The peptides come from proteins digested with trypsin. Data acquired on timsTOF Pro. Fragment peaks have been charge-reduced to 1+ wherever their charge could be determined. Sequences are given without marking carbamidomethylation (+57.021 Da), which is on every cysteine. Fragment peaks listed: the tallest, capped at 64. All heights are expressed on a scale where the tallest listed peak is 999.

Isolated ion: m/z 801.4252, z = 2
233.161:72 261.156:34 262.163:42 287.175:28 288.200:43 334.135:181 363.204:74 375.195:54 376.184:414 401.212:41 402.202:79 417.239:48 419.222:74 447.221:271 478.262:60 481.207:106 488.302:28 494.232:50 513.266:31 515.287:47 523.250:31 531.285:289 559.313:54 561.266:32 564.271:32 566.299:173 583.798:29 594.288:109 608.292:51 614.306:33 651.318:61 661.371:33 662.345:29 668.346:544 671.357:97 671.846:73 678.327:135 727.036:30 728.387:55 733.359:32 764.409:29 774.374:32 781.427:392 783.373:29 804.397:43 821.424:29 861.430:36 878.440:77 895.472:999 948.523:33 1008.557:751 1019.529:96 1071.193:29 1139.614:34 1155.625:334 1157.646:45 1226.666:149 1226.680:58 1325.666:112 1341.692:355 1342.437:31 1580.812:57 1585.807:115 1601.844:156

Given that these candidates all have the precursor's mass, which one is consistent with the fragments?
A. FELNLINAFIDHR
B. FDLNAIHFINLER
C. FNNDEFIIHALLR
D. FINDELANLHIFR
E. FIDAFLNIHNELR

FIDAFLNIHNELR, option E. Ion matches (b and y): 0 for A, 5 for B, 2 for C, 4 for D and 16 for E.

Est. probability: 0.99
Labelled peaks: [(233.161, "a2+"), (261.156, "b2+"), (288.200, "y2+"), (376.184, "b3+"), (417.239, "y3+"), (447.221, "b4+"), (494.232, "int. IHNE"), (531.285, "y4+"), (594.288, "b5+"), (651.318, "y5-NH3+"), (662.345, "y11-H2O++"), (668.346, "y5+"), (671.357, "y11++"), (764.409, "y6-NH3+"), (781.427, "y6+"), (804.397, "b7-NH3+"), (821.424, "b7+"), (878.440, "y7-NH3+"), (895.472, "y7+"), (1008.557, "y8+"), (1155.625, "y9+"), (1226.666, "y10+"), (1341.692, "y11+"), (1601.844, "precursor+")]